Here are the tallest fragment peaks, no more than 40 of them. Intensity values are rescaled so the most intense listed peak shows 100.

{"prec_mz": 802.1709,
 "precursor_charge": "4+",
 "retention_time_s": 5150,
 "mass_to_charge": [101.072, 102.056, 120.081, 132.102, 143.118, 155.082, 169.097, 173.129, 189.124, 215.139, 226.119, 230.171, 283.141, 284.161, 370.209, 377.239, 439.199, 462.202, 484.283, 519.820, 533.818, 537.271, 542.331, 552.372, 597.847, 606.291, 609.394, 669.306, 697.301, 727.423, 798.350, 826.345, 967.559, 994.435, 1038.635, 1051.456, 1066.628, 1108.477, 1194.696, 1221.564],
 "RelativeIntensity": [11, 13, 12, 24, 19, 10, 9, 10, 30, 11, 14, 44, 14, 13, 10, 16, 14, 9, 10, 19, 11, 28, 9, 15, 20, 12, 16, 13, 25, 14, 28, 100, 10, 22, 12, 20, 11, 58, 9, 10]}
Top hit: (tmt)-FC(cam)C(cam)EPAGGLTSLTEPPK(tmt)GPGFGVQAGL (high)
Mods: a TMT 6/10/11-plex tag on the N-terminus, carbamidomethylation on C2, carbamidomethylation on C3 and a TMT 6/10/11-plex tag on K17; Monoisotopic mass: 3204.6353 Da; Error: +6.0 ppm; Bonds covered: 11 of 26; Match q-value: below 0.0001; Protein's organism: Mus musculus; Observed mass: 3204.654 Da; Residues the ladder does not order: P5-A6, T10-E14, P15-A25
Fragment annotation: 101.072 -> immonium Q, 102.056 -> immonium E, 120.081 -> immonium F, 132.102 -> y1, 155.082 -> internal GP, 169.097 -> internal PA, 189.124 -> y2, 215.139 -> internal LT, 226.119 -> internal PAG, 230.171 -> cleaved tag, 283.141 -> internal PAGG, 370.209 -> y4-H2O, 377.239 -> b1, 537.271 -> b2, 552.372 -> internal PPK(tmt), 609.394 -> internal PPK(tmt)G, 669.306 -> a3, 697.301 -> b3, 727.423 -> y13^2, 798.350 -> a4, 826.345 -> b4, 994.435 -> b6, 1051.456 -> b7, 1108.477 -> b8, 1221.564 -> b9

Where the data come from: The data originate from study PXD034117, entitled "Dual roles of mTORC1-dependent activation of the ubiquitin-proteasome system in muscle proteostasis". Species of origin: Mus musculus. Sample details: material: skeletal muscle. Proteolysis was carried out with trypsin. The instrument in this experiment was Q Exactive HF.